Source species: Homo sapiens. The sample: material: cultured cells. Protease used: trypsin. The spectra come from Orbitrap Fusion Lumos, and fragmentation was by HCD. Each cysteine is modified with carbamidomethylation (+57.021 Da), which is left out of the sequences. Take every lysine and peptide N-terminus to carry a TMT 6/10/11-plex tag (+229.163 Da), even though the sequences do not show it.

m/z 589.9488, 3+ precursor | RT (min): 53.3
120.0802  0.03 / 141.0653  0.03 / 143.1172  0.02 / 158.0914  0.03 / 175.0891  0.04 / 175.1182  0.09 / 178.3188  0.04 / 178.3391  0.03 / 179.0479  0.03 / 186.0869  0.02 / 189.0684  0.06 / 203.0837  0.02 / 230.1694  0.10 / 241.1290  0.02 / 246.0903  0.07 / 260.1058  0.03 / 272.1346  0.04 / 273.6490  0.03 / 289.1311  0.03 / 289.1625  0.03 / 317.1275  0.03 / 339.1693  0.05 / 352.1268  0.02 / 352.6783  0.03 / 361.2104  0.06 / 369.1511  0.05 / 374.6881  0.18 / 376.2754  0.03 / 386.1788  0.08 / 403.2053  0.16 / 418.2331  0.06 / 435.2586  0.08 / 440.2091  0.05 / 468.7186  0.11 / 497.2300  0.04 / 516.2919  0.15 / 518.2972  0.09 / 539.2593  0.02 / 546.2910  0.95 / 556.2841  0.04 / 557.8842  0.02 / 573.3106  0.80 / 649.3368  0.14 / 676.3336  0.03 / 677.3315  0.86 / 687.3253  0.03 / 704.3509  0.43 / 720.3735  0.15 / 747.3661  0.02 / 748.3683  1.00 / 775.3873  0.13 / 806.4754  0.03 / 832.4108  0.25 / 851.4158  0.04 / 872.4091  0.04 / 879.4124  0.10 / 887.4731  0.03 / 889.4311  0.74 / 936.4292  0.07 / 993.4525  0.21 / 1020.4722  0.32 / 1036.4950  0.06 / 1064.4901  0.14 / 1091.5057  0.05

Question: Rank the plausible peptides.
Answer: MGQMAMGGAMGINNR [confident]

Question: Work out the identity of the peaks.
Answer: 158.0914 -> y1-17 | 175.0891 -> internal MA-28 | 175.1182 -> y1 | 186.0869 -> internal GQ | 189.0684 -> internal MG | 203.0837 -> internal MA | 230.1694 -> cleaved tag | 246.0903 -> internal MGG | 260.1058 -> internal QM | 272.1346 -> y2-17 | 289.1625 -> y2 | 317.1275 -> internal GQM | 352.6783 -> y6^2+ | 361.2104 -> b1 | 386.1788 -> y3-17 | 403.2053 -> y3 | 418.2331 -> b2 | 516.2919 -> y4 | 518.2972 -> a3 | 546.2910 -> b3 | 556.2841 -> y5-17 | 573.3106 -> y5 | 649.3368 -> a4 | 677.3315 -> b4 | 687.3253 -> y6-17 | 704.3509 -> y6 | 720.3735 -> a5 | 748.3683 -> b5 | 775.3873 -> y7 | 832.4108 -> y8 | 851.4158 -> a6 | 872.4091 -> y9-17 | 879.4124 -> b6 | 889.4311 -> y9 | 936.4292 -> b7 | 993.4525 -> b8 | 1020.4722 -> y10 | 1036.4950 -> a9 | 1064.4901 -> b9 | 1091.5057 -> y11

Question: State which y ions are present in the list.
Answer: y1, y2, y3, y4, y5, y6, y7, y8, y9, y10 and y11.

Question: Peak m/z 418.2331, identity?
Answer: m/z 418.2331 is b2: the first 2 residues (MG), charge 1+.